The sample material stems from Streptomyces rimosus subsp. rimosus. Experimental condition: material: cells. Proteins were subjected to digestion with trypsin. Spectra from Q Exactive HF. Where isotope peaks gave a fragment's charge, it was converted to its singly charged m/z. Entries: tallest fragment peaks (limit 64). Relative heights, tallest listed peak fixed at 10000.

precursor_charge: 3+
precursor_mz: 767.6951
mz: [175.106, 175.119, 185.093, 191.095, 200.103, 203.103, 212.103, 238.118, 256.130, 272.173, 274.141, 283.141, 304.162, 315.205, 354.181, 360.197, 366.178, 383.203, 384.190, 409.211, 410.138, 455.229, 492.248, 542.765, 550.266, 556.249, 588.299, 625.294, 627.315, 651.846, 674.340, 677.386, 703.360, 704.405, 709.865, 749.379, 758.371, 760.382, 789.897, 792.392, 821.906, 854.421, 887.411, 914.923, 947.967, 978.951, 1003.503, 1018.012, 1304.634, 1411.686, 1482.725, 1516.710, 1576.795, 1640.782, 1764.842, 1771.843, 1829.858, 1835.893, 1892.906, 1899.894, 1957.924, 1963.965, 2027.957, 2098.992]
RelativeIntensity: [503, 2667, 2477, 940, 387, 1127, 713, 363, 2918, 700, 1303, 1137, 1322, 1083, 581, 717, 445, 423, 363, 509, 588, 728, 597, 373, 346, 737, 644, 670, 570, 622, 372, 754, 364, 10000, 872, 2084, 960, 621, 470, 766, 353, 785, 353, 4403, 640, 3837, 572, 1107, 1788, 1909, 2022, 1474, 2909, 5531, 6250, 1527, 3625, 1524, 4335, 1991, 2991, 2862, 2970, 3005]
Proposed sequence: TTAAGAGMGTAGAAGAPGM[Oxidation]RPPEER
Certainty: very strong, 98%
Molecular formula: C92H153N31O34S2 | Monoisotopic mass: 2300.0638 Da | Share of listed intensity explained: 52% | Backbone bonds with an ion: 14 of 24 | Protein match: PRC-barrel domain protein (SRIMR7_11620, A0ABY3YY85) | Order taken from the database: G7-M8, G12-A16, P17-R20, P22-E23
Assignments:
175.119	y1
304.162	y2
627.315	y5
542.765	y9 2+
1411.686	y14
1482.725	y15
792.392	y16 2+
1640.782	y17
914.923	y19 2+
1899.894	y20
978.951	y21 2+
2027.957	y22
2098.992	y23
203.103	b2
274.141	b3
1771.843	b21
383.203	y6-H2O 2+
1576.795	y17-CH4SO
1835.893	y20-CH4SO
1892.906	y21-CH4SO
185.093	b2-H2O
256.130	b3-H2O
384.190	b5-H2O
455.229	b6-H2O
175.106	a2
200.103	int. AAG
283.141	int. GAPG